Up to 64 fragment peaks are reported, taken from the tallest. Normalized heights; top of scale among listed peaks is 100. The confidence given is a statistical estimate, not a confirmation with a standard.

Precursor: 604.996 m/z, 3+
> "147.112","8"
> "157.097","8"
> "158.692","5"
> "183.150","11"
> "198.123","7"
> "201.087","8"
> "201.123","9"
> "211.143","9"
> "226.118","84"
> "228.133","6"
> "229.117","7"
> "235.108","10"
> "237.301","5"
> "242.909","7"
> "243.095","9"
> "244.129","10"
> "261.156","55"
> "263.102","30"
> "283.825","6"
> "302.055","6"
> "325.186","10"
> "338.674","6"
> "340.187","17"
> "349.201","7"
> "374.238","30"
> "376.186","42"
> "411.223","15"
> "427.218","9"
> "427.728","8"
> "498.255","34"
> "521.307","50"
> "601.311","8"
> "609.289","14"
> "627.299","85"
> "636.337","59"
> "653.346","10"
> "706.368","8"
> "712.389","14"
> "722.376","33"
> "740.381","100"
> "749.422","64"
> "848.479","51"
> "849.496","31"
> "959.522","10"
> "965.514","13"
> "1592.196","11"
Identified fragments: {"y1": 147.112, "a2": 157.097, "internal PL-CO": 183.150, "internal PQ-CO": 198.123, "internal EA": 201.087, "internal LD-CO": 201.123, "internal PL": 211.143, "internal PQ": 226.118, "internal QV": 228.133, "internal LD": 229.117, "internal DF-CO": 235.108, "y2-NH3": 244.129, "y2": 261.156, "internal DF": 263.102, "internal PQV": 325.186, "internal PLE": 340.187, "y3": 374.238, "internal LDF": 376.186, "internal PLEA": 411.223, "b4": 427.218, "b5": 498.255, "y4": 521.307, "b6-H2O": 609.289, "b6": 627.299, "y5": 636.337, "internal PLEAEL": 653.346, "a7": 712.389, "b7-H2O": 722.376, "b7": 740.381, "y6": 749.422, "y7": 848.479, "y8-NH3": 959.522}
Peptide: SPLEAELPQVLDFLNK
Confidence: secure, 99%
Mods: none; Formula: C83H133N19O26; Theoretical neutral mass: 1811.9669 Da; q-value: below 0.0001; Protein: GNAT family N-acetyltransferase (B9G79_15460, A0A1Z3NBL3); Protein's organism: Bdellovibrio bacteriovorus; Stretches of unproven order: S1-E4, P8-Q9

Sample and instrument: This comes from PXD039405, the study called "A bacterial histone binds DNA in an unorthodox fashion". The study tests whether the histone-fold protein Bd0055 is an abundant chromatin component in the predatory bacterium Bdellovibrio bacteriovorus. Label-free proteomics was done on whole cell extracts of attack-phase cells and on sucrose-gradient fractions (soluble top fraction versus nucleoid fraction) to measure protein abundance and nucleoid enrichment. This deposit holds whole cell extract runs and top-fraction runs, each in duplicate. Conditions of this sample: organism: Bdellovibrio bacteriovorus; material: cells; extract: whole cell extract; method: Q Exactive, HCD, 120 min gradient. Proteins were digested with trypsin. Fragmentation technique: HCD.